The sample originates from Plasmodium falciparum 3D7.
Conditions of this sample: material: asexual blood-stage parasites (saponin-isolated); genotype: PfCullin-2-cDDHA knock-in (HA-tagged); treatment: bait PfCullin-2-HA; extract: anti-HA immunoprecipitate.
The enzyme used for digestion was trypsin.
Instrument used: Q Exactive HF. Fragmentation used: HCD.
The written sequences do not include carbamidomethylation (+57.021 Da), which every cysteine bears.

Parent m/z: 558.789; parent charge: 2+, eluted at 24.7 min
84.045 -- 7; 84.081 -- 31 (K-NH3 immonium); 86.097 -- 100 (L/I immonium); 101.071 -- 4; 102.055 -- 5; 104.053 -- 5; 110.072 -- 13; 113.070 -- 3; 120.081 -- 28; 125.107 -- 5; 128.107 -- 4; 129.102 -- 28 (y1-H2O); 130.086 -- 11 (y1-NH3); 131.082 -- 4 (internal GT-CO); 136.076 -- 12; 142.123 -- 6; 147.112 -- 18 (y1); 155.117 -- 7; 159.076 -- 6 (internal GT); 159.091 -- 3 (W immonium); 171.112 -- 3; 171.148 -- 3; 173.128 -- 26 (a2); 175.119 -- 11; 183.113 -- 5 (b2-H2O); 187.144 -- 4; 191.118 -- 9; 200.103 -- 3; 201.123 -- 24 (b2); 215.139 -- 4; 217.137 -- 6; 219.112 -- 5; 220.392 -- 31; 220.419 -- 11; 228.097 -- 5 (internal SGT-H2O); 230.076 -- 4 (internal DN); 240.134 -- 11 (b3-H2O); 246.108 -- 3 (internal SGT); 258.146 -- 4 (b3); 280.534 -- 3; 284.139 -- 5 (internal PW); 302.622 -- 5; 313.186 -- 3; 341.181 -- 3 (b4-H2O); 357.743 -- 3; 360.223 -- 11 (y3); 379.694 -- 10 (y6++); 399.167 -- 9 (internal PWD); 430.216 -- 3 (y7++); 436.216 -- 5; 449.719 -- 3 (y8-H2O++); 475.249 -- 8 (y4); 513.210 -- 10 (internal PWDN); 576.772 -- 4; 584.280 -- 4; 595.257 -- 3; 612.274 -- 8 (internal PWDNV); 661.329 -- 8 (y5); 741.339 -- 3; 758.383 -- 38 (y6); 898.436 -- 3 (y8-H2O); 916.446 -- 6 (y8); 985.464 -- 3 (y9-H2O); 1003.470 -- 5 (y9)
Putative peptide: LSGTPWDNVK, almost certain
PTMs: none; Chemical formula: C50H77N13O16; Intensity explained: 65%; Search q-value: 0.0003; Protein: WD repeat-containing protein, putative (PF3D7_1410300, Q8ILZ2); Protein positions: 9-18; Order not shown by the fragments: N8-V9